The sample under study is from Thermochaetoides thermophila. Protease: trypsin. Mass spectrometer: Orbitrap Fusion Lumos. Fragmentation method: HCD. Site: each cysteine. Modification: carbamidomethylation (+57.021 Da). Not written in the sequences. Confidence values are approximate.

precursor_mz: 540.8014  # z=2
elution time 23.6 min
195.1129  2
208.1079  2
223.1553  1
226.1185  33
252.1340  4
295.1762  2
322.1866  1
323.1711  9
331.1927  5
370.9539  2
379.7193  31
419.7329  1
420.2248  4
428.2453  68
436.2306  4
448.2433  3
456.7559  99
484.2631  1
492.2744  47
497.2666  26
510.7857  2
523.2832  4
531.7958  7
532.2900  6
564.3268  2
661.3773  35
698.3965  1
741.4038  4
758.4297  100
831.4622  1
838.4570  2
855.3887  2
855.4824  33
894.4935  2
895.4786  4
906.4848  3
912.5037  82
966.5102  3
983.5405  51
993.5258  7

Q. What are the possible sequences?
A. PAGPPPKNFR
Confidence in the match: 0.99

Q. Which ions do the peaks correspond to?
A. 195.1129 internal-PP; 208.1079 b3-H2O; 226.1185 b3; 252.1340 internal-GPP; 295.1762 a4; 322.1866 y2; 323.1711 b4; 331.1927 y5^2+; 379.7193 y6^2+; 419.7329 y7-NH3^2+; 420.2248 b5; 428.2453 y7^2+; 436.2306 y3; 448.2433 y8-NH3^2+; 456.7559 y8^2+; 492.2744 y9^2+; 531.7958 precursor-H2O^2+; 532.2900 precursor-NH3^2+; 564.3268 y4; 661.3773 y5; 741.4038 b8-H2O; 758.4297 y6; 838.4570 y7-NH3; 855.4824 y7; 895.4786 y8-NH3; 906.4848 b9; 912.5037 y8; 966.5102 y9-NH3; 983.5405 y9